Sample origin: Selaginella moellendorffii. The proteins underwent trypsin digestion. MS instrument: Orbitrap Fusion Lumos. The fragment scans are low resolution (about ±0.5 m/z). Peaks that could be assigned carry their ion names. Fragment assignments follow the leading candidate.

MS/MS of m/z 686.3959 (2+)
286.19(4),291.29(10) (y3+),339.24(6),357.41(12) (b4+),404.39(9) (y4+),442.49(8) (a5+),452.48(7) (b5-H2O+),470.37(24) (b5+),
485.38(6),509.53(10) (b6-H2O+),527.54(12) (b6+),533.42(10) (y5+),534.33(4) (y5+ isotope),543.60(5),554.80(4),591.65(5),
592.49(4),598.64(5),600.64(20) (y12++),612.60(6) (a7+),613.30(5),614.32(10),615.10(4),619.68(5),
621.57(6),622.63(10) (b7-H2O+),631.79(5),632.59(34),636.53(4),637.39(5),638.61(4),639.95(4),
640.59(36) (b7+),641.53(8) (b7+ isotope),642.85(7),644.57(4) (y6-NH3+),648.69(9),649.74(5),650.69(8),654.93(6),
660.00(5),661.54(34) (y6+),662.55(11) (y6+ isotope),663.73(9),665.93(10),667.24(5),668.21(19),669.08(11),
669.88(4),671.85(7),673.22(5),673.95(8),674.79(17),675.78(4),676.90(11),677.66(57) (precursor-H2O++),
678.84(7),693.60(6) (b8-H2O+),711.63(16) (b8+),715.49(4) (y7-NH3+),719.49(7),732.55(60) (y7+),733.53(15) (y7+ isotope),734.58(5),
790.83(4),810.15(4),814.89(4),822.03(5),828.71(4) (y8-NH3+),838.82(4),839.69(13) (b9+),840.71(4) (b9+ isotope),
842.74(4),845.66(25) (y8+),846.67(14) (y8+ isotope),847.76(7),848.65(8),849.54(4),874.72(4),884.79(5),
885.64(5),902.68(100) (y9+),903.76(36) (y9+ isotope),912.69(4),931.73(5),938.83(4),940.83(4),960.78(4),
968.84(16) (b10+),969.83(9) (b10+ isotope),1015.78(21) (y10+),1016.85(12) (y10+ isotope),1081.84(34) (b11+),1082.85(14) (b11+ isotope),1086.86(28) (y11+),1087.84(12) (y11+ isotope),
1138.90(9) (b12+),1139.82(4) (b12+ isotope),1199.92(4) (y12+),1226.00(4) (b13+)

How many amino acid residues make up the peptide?
The peptide is 14 residues long.

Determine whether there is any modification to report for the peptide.
Nope.

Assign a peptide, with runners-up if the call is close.
1. TAIALGIAQELGSK	near certain